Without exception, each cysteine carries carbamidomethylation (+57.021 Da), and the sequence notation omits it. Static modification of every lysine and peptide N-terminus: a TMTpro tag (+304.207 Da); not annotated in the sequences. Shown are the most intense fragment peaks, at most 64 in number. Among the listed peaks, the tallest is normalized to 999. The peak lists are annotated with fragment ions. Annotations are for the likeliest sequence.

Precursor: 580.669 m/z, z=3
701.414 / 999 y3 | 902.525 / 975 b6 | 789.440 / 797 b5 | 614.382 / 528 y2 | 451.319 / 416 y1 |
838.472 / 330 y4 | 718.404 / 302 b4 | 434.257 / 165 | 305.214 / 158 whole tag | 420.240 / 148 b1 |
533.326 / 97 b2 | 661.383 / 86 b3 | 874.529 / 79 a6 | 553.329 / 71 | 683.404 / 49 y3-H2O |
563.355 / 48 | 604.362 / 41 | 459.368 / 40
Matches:
#1 DIQGALHSYK (very high, 99%)
Calculated mass: 1738.9863 Da | Explained intensity: 93% | Backbone bonds with an ion: 9 of 9 | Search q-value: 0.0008 | From protein: Exocyst complex component 8 (EXOC8, Q8IYI6)

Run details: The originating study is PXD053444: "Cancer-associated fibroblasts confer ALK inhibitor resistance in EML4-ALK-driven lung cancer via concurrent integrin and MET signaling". Biological source: Homo sapiens. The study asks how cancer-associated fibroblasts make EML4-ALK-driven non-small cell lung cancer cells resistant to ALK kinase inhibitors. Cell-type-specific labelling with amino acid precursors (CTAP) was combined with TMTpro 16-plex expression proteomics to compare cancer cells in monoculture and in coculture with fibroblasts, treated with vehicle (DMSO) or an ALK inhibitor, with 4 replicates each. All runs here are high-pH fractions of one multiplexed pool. Experimental condition: run type: fraction series; extract: whole proteome (no phospho-enrichment); tmt channels: vehicle (DMSO) or ALK inhibitor (AL1), monoculture or coculture with fibroblasts, 4 replicates each; fraction: 18. Enzymatic digestion was performed using trypsin. What were the spectra measured on? Q Exactive.